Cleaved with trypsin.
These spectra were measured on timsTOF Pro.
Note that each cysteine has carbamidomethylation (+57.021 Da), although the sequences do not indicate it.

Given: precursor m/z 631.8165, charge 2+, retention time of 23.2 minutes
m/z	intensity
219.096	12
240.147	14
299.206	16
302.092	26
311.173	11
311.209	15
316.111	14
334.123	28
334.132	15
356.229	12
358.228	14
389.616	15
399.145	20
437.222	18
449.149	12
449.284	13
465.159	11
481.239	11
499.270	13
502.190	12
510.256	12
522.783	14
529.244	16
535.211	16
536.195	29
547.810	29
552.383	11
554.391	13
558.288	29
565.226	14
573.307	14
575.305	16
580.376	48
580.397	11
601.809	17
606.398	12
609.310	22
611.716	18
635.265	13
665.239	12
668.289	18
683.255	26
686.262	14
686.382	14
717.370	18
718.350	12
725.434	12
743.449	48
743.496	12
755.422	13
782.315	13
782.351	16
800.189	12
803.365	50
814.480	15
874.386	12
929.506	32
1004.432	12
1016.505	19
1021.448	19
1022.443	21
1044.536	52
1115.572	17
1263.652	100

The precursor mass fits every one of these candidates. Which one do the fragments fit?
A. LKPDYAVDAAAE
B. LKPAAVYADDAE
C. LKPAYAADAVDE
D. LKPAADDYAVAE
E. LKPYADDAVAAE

B, which is LKPAAVYADDAE. Number of matched b and y ions: 5 for A, 13 for B, 3 for C, 6 for D and 5 for E.

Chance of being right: 0.99
Ions assigned: {"1044.536": "b10", "580.376": "b6", "743.449": "b7", "929.506": "b9", "558.288": "b11++", "334.123": "y3", "683.255": "y6", "1022.443": "y10 13C", "1021.448": "y10", "1115.572": "b11", "814.480": "b8", "316.111": "y3-H2O", "782.315": "y7", "725.434": "b7-H2O", "665.239": "y6-H2O", "219.096": "y2", "449.149": "y4", "465.159": "internal-YADD", "552.383": "a6"}